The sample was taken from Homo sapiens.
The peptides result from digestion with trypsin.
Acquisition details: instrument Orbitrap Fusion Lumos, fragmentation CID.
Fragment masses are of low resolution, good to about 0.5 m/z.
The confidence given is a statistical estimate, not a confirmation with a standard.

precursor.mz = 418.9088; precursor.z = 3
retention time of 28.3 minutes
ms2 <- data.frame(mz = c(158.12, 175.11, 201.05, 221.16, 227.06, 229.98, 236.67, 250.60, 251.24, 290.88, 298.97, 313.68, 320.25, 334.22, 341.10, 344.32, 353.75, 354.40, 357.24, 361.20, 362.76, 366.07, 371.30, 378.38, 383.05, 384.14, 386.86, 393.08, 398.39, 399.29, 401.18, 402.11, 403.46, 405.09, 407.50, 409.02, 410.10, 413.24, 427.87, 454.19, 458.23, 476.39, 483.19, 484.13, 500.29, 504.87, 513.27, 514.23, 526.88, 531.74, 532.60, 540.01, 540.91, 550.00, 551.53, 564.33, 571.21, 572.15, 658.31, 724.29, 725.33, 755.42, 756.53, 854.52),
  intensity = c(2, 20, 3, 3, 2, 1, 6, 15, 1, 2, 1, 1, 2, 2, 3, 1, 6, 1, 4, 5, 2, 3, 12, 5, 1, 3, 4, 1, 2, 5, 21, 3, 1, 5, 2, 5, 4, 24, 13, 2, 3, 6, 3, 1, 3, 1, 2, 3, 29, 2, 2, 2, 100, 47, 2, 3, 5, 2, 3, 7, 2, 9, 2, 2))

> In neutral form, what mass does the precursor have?
Using (m/z − 1.00728) × 3, the mass is 1253.705 Da.

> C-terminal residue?
R, arginine.

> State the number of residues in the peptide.
A total of 9 residues.

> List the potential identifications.
[TMT6plex]-NRPSGIPER, 99%

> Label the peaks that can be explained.
y1-NH3: 158.12
y1: 175.11
b2 2+: 250.60
b5 2+: 371.30
y7 2+: 378.38
y3-NH3: 384.14
y3: 401.18
y3 iso1: 402.11
precursor-H2O 3+: 413.24
b6 2+: 427.87
b7 2+: 476.39
b2: 500.29
y4: 514.23
b8 2+: 540.91
y5: 571.21
y5 iso1: 572.15
y6: 658.31
y7: 755.42
y7 iso1: 756.53
b6: 854.52

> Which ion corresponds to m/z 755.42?
Ion: y7. m/z: 755.42. Corresponds to the last 7 residues (PSGIPER), charge 1+.

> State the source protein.
Immunoglobulin lambda variable 3-9 (IGLV3-9, A0A075B6K5), residues 71 to 79; the same sequence is also encoded elsewhere (other genes: 1).

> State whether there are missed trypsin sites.
No missed sites.

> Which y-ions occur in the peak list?
y1, y3, y4, y5, y6 and y7.